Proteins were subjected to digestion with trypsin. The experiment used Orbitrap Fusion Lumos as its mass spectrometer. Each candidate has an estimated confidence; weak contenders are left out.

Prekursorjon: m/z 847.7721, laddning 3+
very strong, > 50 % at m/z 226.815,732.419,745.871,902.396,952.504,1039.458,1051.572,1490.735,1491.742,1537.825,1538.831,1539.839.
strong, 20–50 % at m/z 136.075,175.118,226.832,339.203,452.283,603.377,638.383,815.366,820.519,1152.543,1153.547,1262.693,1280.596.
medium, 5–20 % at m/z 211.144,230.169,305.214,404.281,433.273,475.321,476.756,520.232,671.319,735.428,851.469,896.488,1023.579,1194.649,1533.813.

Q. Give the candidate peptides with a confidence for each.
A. [+304.2071]-VAQEYGVPLQLHSGSGFYER (99%)

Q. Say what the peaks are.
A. 136.075 (Imm-Y) | 175.118 (y1) | 211.144 (int. PL) | 305.214 (whole tag) | 339.203 (int. PLQ) | 404.281 (b1) | 452.283 (int. PLQL) | 475.321 (b2) | 520.232 (y9^2) | 603.377 (b3) | 671.319 (y5) | 732.419 (b4) | 745.871 (y13^2) | 815.366 (y7) | 902.396 (y8) | 952.504 (b6) | 1023.579 (a7) | 1039.458 (y9) | 1051.572 (b7) | 1152.543 (y10) | 1153.547 (y10 M+1) | 1280.596 (y11) | 1490.735 (y13) | 1491.742 (y13 M+1)

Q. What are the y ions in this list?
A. y1, y5, y7, y8, y9, y10, y11 and y13.